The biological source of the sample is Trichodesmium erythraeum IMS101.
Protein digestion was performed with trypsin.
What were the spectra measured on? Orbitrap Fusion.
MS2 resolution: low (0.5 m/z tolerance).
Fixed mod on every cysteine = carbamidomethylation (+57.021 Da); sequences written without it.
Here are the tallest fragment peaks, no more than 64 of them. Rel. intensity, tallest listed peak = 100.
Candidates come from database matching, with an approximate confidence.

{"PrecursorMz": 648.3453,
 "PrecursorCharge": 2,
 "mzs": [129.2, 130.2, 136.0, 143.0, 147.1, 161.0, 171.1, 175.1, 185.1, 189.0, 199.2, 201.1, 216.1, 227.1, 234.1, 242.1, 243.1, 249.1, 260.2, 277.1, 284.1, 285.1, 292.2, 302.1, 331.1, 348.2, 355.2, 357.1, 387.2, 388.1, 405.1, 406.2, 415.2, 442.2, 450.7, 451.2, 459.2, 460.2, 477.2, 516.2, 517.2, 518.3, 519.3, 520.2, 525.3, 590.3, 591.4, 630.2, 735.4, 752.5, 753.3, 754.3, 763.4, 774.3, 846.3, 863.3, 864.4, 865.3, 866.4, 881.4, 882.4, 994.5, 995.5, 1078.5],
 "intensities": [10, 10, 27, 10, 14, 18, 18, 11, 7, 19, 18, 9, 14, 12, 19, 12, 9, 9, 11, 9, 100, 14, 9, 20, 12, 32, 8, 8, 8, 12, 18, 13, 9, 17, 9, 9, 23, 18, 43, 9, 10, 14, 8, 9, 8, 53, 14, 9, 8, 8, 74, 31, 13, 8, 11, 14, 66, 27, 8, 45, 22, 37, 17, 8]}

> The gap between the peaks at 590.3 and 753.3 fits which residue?
That is a gap of 163.0, so it matches tyrosine (Y) (residue mass 163.1).

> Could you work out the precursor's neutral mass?
1294.676 Da; that is (m/z − 1.00728) times 2.

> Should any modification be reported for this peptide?
Modifications to report: none.

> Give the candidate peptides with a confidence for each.
- TSLLQYIENSK, 99%

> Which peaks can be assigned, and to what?
147.1 y1
234.1 y2
348.2 y3
477.2 y4
590.3 y5
753.3 y6
881.4 y7
994.5 y8
189.0 b2
302.1 b3
415.2 b4
216.1 y2-H2O
331.1 y3-NH3
459.2 y4-H2O
735.4 y6-H2O
863.3 y7-H2O
864.4 y7-NH3
171.1 b2-H2O
284.1 b3-H2O
525.3 b5-H2O
161.0 a2
387.2 a4
136.0 Imm-Y
591.4 y5 M+1
754.3 y6 M+1
865.3 y7-NH3 M+1
882.4 y7 M+1
995.5 y8 M+1